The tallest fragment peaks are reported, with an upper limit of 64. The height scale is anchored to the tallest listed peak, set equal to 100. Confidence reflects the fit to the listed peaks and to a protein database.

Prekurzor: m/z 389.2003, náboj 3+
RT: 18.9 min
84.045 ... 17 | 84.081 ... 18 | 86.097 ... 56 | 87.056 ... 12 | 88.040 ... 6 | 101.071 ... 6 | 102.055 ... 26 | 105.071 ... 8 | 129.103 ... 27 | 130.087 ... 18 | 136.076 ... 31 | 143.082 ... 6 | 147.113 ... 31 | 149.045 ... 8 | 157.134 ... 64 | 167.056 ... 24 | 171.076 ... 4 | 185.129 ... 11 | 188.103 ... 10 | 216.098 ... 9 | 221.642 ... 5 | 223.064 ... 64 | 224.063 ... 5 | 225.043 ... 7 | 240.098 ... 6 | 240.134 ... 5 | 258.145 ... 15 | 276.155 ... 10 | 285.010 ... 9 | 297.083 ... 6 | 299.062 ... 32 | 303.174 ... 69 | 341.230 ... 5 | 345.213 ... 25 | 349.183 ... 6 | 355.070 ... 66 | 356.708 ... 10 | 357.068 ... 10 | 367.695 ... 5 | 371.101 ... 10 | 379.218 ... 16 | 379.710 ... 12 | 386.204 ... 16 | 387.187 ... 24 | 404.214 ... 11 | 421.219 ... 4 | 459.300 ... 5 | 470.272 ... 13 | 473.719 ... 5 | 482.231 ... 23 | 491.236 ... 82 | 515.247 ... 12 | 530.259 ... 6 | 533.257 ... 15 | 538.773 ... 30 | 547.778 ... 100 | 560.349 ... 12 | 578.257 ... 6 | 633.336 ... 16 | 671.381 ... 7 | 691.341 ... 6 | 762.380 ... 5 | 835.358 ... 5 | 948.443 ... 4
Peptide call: ALREYEQEK - 99%
Monoisotopic mass: 1164.5775 Da
Precursor error: +1.3 ppm
Backbone bonds with an ion: 8 of 8
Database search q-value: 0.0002
Order not fixed by the main ion series: none
Peaks accounted for: {"84.045": "E-H2O immonium", "84.081": "K-NH3 immonium", "86.097": "L/I immonium", "101.071": "Q immonium", "102.055": "E immonium", "129.103": "y1-H2O", "130.087": "y1-NH3", "136.076": "Y immonium", "147.113": "y1", "157.134": "a2", "185.129": "b2", "258.145": "y2-H2O", "276.155": "y2", "341.230": "b3", "386.204": "y3-H2O", "387.187": "y3-NH3", "404.214": "y3", "470.272": "b4", "482.231": "y7-H2O++", "491.236": "y7++", "515.247": "y4-H2O", "533.257": "y4", "538.773": "y8-H2O++", "547.778": "y8++", "578.257": "REYE internal", "633.336": "b5", "762.380": "b6"}

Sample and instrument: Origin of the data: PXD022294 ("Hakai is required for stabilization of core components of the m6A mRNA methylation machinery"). The sample was sourced from Drosophila melanogaster. The protease here was trypsin. The mass spectrometer used was Q Exactive Plus, with HCD as the fragmentation method.